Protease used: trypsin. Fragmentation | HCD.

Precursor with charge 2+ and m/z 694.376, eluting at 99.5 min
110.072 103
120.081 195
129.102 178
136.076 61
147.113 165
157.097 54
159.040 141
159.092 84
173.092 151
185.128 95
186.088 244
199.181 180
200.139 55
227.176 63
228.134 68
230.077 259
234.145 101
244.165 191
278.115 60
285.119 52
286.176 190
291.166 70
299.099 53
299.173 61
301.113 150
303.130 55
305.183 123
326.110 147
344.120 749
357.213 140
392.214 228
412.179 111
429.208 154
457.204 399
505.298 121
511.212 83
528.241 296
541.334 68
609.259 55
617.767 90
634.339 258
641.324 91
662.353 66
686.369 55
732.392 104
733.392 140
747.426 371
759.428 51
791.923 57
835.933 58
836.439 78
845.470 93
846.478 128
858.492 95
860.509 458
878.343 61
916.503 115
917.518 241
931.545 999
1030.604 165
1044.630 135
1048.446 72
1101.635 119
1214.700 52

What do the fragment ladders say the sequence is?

The precursor ion (m/z 694.376, charge 2+) has a neutral mass of 1386.737 Da.

y ladder as read from the C-terminus, with water plus a proton (19.018) as the base:
y1 147.113: +128.095 = K
y2 234.145: +87.032 = S
y3 305.183: +71.038 = A
y4 392.214: +87.031 = S
y5 505.298: +113.084 = L/I
y6 634.339: +129.041 = E
y7 747.426: +113.087 = L/I
y8 860.509: +113.083 = L/I
y9 931.545: +71.036 = A
y10 1044.630: +113.085 = L/I
Remainder from the last y ion to MH+: 343.11 = a gap, left open

b series, N-terminal residue first, counted from a proton (1.007):
b1 159.040: +158.033 = D with the terminal +43.01
b2 230.077: +71.037 = A
b3 344.120: +114.043 = N
b4 457.204: +113.084 = L/I
b5 528.241: +71.037 = A
b6 641.324: +113.083 = L/I

(+43.01)-DANIALLELSASK matches; calculated mass 1386.735 Da. Telling L from I takes more than these masses.

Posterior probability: 99%
Fragment ions: 147.113 (y1) | 234.145 (y2) | 305.183 (y3) | 392.214 (y4) | 505.298 (y5) | 634.339 (y6) | 747.426 (y7) | 860.509 (y8) | 931.545 (y9) | 1044.630 (y10) | 159.040 (b1) | 230.077 (b2) | 344.120 (b3) | 457.204 (b4) | 528.241 (b5) | 641.324 (b6) | 129.102 (y1-H2O) | 326.110 (b3-H2O) | 511.212 (b5-NH3) | 429.208 (a4) | 185.128 (internal IA) | 186.088 (internal AN) | 199.181 (internal LL-CO) | 200.139 (internal NI-CO) | 227.176 (internal LL) | 228.134 (internal NI) | 299.173 (internal ANI)